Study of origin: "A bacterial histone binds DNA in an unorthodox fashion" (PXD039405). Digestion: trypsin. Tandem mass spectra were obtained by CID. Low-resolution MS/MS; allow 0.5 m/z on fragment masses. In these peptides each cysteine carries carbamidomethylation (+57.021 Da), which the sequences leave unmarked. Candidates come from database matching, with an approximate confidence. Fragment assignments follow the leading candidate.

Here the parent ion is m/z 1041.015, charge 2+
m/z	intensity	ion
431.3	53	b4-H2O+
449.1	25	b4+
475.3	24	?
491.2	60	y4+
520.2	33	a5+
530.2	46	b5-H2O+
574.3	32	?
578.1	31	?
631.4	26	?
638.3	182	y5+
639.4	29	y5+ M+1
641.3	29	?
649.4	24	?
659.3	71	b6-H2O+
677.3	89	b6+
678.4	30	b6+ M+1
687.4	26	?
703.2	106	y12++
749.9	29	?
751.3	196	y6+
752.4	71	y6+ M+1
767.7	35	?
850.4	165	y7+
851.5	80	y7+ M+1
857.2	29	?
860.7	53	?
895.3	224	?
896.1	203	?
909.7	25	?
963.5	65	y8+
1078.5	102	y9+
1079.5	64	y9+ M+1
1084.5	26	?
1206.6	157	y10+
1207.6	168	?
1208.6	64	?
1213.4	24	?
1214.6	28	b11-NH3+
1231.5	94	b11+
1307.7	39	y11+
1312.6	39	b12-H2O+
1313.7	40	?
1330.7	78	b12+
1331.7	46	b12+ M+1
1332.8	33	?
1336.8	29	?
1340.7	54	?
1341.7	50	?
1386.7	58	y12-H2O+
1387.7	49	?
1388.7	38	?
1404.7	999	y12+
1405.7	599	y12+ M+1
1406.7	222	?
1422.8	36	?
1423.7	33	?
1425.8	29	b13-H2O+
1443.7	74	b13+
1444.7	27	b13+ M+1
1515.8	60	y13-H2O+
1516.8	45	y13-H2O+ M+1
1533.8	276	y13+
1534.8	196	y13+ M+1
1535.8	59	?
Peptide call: VFDSVEPTQDIVIM[Oxidation]NTEK
ID confidence: fairly high
Competing matches: none
Modified residues: oxidation on M14
Theoretical neutral mass: 2080.0034 Da
Matched intensity: 72%
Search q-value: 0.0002
Source protein: EfeO-type cupredoxin-like domain-containing protein (Bd0792, Q6MPQ5)
Order not shown by the fragments: V1-S4, N15-K18